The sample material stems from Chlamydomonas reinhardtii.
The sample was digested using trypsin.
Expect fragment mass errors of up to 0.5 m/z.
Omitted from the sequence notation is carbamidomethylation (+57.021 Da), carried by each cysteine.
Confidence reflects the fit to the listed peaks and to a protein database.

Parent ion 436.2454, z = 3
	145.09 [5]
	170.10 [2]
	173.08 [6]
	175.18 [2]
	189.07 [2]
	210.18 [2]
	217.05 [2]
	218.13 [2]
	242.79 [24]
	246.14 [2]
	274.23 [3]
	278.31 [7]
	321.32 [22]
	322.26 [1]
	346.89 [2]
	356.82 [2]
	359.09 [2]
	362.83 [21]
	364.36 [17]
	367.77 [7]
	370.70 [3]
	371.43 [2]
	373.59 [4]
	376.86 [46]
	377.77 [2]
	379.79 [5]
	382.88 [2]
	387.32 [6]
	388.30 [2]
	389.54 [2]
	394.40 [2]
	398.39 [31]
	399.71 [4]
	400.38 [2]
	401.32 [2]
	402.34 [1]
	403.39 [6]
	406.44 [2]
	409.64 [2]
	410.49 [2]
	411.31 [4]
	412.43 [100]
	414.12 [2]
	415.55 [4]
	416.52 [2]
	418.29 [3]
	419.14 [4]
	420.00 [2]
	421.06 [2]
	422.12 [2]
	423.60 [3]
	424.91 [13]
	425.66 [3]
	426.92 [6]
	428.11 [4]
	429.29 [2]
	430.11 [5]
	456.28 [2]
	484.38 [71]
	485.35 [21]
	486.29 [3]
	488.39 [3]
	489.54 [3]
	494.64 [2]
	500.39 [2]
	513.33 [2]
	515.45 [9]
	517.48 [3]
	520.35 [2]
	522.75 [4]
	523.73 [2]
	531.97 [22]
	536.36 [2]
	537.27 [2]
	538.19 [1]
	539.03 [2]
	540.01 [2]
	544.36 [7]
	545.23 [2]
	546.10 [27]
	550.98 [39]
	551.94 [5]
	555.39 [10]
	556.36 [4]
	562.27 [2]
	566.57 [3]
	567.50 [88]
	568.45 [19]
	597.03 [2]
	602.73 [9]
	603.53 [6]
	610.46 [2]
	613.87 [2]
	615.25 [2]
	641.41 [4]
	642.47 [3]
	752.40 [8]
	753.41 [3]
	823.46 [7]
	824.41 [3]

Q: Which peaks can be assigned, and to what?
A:
175.18  y1+ +R
274.23  y2+ +V
387.32  y3+ +L
484.38  y4+ +P
242.79  y4++
555.39  y5+ +A
546.10  y9++
364.36  y9+++
217.05  b2+ +SE
752.40  b6+
376.86  b6++
823.46  b7+ +A
412.43  b7++
189.07  a2+
388.30  y3+ isotope
485.35  y4+ isotope
556.36  y5+ isotope
753.41  b6+ isotope
824.41  b7+ isotope

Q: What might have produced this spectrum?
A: SELREHAPLVR (confident, 99%)

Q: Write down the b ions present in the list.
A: b2, b6 and b7.

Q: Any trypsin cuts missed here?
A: The sequence shows 1: after R4.

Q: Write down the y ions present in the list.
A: y1, y2, y3, y4, y5 and y9.